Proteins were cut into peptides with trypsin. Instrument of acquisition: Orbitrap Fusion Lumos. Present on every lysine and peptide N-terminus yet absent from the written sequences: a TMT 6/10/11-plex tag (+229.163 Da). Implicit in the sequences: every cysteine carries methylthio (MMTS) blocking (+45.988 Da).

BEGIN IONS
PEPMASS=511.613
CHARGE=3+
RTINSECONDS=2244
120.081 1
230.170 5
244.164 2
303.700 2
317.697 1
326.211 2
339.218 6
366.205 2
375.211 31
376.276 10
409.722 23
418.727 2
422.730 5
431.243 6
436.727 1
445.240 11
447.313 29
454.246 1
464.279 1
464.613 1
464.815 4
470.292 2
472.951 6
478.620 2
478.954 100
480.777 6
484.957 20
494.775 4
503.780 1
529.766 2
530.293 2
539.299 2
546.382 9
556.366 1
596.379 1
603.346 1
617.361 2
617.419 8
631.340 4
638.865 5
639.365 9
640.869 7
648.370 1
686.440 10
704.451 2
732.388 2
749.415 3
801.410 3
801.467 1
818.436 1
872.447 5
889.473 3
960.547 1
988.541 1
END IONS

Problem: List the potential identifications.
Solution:
1. RTFDS(+79.97)AVAK: very strong, 99%

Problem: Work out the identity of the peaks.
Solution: y1 at 376.276, y2 at 447.313, y3 at 546.382, y4 at 617.419, b2^2 at 244.164, b3^2 at 317.697, b4 at 749.415, b4^2 at 375.211, y5-H3PO4 at 686.440, y6-H3PO4 at 801.467, b2-NH3 at 470.292, b3-NH3 at 617.361, b4-NH3 at 732.388, b4-H2O^2 at 366.205, b5-H3PO4 at 818.436, b5-H3PO4^2 at 409.722, b6-H3PO4 at 889.473, b6-H3PO4^2 at 445.240, b7-H3PO4 at 988.541, b7-H3PO4^2 at 494.775, b8-H3PO4^2 at 530.293, precursor-H3PO4^3 at 478.954, imm F at 120.081, tag ion at 230.170

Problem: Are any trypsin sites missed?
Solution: missed=1; after R1.

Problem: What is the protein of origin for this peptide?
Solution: MICOS complex subunit Mic60 (Immt, Q8CAQ8), residues 442 to 450.